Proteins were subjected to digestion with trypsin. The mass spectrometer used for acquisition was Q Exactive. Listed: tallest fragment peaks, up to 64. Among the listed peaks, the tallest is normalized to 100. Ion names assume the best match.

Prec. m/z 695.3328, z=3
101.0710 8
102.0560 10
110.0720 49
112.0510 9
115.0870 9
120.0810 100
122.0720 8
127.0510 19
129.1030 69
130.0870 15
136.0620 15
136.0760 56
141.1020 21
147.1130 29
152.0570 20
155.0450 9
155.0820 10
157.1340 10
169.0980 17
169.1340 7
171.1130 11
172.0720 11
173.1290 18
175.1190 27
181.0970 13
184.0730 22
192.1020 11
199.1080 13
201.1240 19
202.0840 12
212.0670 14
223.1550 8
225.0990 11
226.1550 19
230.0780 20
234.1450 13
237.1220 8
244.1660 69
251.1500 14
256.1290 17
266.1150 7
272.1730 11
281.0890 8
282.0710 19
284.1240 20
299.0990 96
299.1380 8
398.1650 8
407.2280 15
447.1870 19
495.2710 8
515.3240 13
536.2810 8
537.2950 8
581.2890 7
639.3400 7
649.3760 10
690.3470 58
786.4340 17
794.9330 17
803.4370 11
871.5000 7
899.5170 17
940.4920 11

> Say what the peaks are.
102.0560 = imm(E) | 110.0720 = imm(H) | 129.1030 = y1-H2O | 130.0870 = y1-NH3 | 136.0760 = imm(Y) | 147.1130 = y1 | 202.0840 = a2 | 212.0670 = b2-H2O | 226.1550 = y2-H2O | 230.0780 = b2 | 244.1660 = y2 | 266.1150 = internal PGE-H2O | 284.1240 = internal PGE | 299.0990 = b3-H3PO4 | 398.1650 = b4-H3PO4 | 407.2280 = y3 | 447.1870 = internal PGEY | 536.2810 = y4 | 639.3400 = y11++ | 690.3470 = y6 | 794.9330 = y14++ | 803.4370 = y7 | 940.4920 = y8

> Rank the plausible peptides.
- NDS[+79.9663]VPTISHLHIPGEYPK 99%

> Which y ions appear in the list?
y1, y2, y3, y4, y6, y7, y8, y11 and y14.